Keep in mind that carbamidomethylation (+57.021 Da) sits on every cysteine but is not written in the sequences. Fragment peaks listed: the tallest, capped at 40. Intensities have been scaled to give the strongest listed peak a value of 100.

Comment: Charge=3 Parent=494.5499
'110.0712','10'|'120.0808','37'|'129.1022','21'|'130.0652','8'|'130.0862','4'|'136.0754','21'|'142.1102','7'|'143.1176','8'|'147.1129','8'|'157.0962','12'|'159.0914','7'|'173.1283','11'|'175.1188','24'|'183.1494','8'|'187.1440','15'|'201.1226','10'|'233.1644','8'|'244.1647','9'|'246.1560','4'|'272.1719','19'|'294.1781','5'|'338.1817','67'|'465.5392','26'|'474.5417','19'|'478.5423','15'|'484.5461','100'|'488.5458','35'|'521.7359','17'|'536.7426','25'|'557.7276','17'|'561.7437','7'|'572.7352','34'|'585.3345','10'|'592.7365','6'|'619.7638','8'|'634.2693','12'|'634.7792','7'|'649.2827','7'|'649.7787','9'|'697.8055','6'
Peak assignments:
y_1 +R	175.1188
y_2 +Y	338.1817
y_9(2+)	592.7365
y_10(2+) +L	649.2827
y_11(2+) +P	697.8055
y_11(3+)	465.5392
a_2	157.0962
parent-18(3+)	488.5458
immonium F	120.0808
immonium Y	136.0754
y_10(2+) M+1	649.7787
Possible sequences:
1. SPLSPFSFQDYR + a calcium ion in place of two protons (+37.947 Da) (site open)	possible
Observed mass: 1480.628 Da

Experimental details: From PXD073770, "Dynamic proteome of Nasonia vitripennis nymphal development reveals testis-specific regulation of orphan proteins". Biological source: Nasonia vitripennis. The proteins underwent trypsin digestion. Data were collected on Q Exactive HF.